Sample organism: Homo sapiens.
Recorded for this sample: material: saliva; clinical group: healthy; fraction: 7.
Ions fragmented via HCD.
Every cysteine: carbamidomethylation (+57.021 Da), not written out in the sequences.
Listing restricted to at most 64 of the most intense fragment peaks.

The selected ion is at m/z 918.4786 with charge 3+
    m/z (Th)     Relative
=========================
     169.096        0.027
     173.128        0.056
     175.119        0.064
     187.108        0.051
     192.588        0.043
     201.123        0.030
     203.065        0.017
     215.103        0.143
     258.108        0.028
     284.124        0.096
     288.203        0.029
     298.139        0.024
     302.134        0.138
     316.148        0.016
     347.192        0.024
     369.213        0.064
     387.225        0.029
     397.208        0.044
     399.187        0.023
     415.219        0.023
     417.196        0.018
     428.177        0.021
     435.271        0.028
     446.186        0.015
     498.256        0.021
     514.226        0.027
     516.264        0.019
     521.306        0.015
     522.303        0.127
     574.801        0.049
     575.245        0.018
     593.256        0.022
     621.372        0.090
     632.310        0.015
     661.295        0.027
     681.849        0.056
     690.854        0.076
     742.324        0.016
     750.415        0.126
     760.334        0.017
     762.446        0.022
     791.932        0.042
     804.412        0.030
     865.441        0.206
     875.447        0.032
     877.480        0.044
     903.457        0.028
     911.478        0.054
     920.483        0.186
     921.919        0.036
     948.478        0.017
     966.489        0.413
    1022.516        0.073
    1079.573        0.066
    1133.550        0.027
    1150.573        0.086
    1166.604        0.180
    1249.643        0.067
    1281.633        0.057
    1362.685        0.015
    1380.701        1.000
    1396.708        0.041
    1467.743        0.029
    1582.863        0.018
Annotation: 175.12 is y1 +R; 288.20 is y2 +L; 435.27 is y3 +F; 522.30 is y4 +S; 621.37 is y5 +V; 750.42 is y6 +E; 865.44 is y7 +D; 966.49 is y8 +T; 1079.57 is y9 +L; 1166.60 is y10 +S; 1281.63 is y11 +D; 1380.70 is y12 +V; 690.85 is y12++; 804.41 is b7; 948.48 is y8-H2O; 574.80 is y10-H2O++; 632.31 is y11-H2O++; 1362.69 is y12-H2O; 681.85 is y12-H2O++; 169.10 is int. VS-H2O; 173.13 is int. SL-CO; 187.11 is int. VS; 201.12 is int. SL; 203.07 is int. DS; 215.10 is int. VD; 284.12 is int. VDS-H2O; 298.14 is int. DSL-H2O; 302.13 is int. VDS; 316.15 is int. DSL; 415.22 is int. VDSL; 417.20 is int. DSLT
Match: [Acetyl]-AAFMNKVELQAKVDSLTDEVSFLR
Confidence in the match: high, 95%
Chemical formula: C122H197N31O39S | Monoisotopic mass: 2752.4106 Da | Source protein: Keratin, type II cytoskeletal 2 oral (KRT76, Q01546) | Residues: 296-319 | Measured neutral mass: 2752.414 Da | Residues the ladder does not order: A1-V7, E8-K12